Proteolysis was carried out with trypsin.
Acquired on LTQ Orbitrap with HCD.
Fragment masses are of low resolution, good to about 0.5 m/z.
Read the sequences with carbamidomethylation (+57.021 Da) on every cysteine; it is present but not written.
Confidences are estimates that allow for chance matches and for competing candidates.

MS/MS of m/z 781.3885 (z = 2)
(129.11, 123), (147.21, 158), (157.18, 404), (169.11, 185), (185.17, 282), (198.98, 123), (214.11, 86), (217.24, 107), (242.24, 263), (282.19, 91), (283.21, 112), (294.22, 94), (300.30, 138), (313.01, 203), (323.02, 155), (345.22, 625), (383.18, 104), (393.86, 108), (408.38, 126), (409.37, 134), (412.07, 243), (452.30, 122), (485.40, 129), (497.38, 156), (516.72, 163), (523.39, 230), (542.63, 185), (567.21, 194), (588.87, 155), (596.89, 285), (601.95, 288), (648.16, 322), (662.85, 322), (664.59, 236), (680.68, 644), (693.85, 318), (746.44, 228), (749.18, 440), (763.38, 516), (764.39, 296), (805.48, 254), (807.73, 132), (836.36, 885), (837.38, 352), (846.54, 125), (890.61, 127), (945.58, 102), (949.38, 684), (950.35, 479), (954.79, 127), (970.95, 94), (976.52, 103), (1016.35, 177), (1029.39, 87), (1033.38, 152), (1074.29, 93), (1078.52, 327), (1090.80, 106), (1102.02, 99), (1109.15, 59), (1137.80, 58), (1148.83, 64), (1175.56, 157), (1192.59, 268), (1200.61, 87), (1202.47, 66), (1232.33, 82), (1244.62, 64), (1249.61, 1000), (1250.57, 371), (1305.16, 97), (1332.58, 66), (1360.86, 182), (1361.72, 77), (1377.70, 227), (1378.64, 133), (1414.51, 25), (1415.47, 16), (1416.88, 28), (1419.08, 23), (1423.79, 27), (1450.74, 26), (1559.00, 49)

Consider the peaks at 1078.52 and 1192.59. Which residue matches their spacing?
The distance between the peaks is 114.07, which fits the residue mass of asparagine (N), 114.04.

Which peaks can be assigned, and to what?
[(147.21, "y1 +K"), (345.22, "y3 +PT"), (648.16, "y6 +STD"), (749.18, "y7 +T"), (836.36, "y8 +S"), (949.38, "y9 +I"), (1078.52, "y10 +E"), (1192.59, "y11 +N"), (596.89, "y11^2+"), (1249.61, "y12 +G"), (1377.70, "y13 +Q"), (185.17, "b2 +AL"), (129.11, "y1-18"), (1175.56, "y11-17"), (1200.61, "b12-17"), (157.18, "a2"), (837.38, "y8 iso1"), (950.35, "y9 iso1"), (1250.57, "y12 iso1"), (1378.64, "y13 iso1")]

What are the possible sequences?
ALQGNEISTSTDPTK
Estimated confidence: 0.99

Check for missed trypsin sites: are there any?
There are none.

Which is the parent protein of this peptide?
Apolipoprotein Bb, tandem duplicate 1 isoform X1 (apobb.1, A0A8M2B7H0), residues 599 to 613.

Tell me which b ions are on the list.
b2.